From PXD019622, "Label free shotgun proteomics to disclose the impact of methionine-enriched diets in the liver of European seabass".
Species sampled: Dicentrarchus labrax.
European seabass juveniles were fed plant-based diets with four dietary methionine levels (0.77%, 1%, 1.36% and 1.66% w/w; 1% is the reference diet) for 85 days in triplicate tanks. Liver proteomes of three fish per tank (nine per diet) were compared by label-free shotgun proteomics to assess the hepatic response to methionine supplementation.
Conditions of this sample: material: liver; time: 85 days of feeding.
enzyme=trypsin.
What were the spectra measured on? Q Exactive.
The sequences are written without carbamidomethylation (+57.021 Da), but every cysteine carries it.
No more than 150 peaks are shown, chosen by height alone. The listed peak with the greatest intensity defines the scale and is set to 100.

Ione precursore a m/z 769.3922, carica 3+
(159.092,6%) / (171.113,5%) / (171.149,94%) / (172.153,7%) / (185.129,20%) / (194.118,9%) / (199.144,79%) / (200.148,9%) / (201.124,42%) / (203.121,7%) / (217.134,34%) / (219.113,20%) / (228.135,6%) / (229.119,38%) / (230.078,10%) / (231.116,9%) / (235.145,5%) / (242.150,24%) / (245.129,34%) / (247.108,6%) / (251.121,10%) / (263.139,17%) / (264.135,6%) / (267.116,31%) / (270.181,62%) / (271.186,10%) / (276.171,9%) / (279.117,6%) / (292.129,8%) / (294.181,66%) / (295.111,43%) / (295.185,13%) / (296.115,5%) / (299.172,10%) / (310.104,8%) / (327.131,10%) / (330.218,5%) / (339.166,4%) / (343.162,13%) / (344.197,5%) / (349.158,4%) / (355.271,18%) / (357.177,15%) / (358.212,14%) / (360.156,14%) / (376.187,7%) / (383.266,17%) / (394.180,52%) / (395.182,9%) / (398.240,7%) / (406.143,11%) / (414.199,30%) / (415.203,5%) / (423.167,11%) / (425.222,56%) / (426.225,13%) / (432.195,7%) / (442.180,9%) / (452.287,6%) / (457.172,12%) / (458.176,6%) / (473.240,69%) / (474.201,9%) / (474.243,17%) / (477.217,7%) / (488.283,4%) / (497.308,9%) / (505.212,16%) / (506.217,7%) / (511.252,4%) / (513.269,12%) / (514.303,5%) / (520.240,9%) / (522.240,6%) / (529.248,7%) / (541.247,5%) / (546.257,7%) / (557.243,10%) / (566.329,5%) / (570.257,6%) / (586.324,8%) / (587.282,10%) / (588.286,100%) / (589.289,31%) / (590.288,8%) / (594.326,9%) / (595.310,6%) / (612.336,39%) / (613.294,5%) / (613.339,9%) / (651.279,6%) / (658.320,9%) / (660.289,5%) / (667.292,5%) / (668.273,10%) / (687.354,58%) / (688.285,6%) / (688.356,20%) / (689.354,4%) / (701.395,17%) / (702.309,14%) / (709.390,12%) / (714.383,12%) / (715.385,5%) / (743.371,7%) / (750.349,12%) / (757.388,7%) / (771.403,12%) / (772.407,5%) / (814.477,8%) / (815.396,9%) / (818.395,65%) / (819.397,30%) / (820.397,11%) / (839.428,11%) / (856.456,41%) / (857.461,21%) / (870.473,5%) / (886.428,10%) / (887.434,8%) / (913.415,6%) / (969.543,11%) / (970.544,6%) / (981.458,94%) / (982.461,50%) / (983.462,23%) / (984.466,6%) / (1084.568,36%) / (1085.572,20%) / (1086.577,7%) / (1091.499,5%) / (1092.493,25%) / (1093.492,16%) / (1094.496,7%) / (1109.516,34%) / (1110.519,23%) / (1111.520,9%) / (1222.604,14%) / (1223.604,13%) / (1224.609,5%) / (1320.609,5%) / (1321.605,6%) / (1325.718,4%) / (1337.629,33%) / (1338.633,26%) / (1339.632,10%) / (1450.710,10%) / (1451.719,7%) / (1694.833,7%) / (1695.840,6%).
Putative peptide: VVAINDPFIDLQYMVYMFK (prob. 99%)
Modified residues: none | Monoisotopic mass: 2305.1527 Da | Explained intensity: 85% | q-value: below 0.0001 | Neutral mass: 2305.155 Da
Identified fragments: 294.181 y2, 425.222 y3, 588.286 y4, 687.354 y5, 818.395 y6, 981.458 y7, 1109.516 y8, 1222.604 y9, 1337.629 y10, 1450.710 y11, 1694.833 y13, 199.144 b2, 270.181 b3, 383.266 b4, 497.308 b5, 612.336 b6, 709.390 b7, 856.456 b8, 969.543 b9, 1084.568 b10, 1325.718 b12, 276.171 y2-H2O, 1092.493 y8-NH3, 1320.609 y10-NH3, 594.326 b6-H2O, 595.310 b6-NH3, 839.428 b8-NH3, 171.149 a2, 355.271 a4, 171.113 internal-VA, 185.129 internal-AI, 201.124 internal-ID-CO, 203.121 internal-MV-CO, 217.134 internal-PF-CO, 228.135 internal-IN, 229.119 internal-ID, 230.078 internal-ND, 231.116 internal-MV, 235.145 internal-VY-CO, 242.150 internal-LQ, 245.129 internal-PF, 251.121 internal-MF-CO, 263.139 internal-VY, 264.135 internal-QY-CO, 267.116 internal-YM-CO, 279.117 internal-MF, 292.129 internal-QY, 295.111 internal-YM, 299.172 internal-AIN, 327.131 internal-NDP, 343.162 internal-IND, 357.177 internal-DLQ, 358.212 internal-PFI, 360.156 internal-DPF, 376.187 internal-FID, 394.180 internal-YMV, 398.240 internal-VAIN, 414.199 internal-AIND, 423.167 internal-QYM, 442.180 internal-YMF, 473.240 internal-DPFI, 474.201 internal-NDPF, 520.240 internal-DLQY, 522.240 internal-QYMV, 541.247 internal-VYMF, 557.243 internal-YMVY, 586.324 internal-PFIDL, 714.383 internal-PFIDLQ, 172.153 a2 M+1, 200.148 b2 M+1, 271.186 b3 M+1, 295.185 y2 M+1, 296.115 internal-YM M+1, 395.182 internal-YMV M+1, 415.203 internal-AIND M+1, 426.225 y3 M+1, 474.243 internal-DPFI M+1, 589.289 y4 M+1, 590.288 y4 M+2, 613.339 b6 M+1, 688.356 y5 M+1, 689.354 y5 M+2, 715.385 internal-PFIDLQ M+1, 819.397 y6 M+1, 820.397 y6 M+2, 857.461 b8 M+1, 970.544 b9 M+1, 982.461 y7 M+1, 983.462 y7 M+2, 984.466 y7 M+3, 1085.572 b10 M+1, 1086.577 b10 M+2, 1093.492 y8-NH3 M+1, 1094.496 y8-NH3 M+2, 1110.519 y8 M+1, 1111.520 y8 M+2, 1223.604 y9 M+1, 1224.609 y9 M+2, 1321.605 y10-NH3 M+1, 1338.633 y10 M+1, 1339.632 y10 M+2, 1451.719 y11 M+1, 1695.840 y13 M+1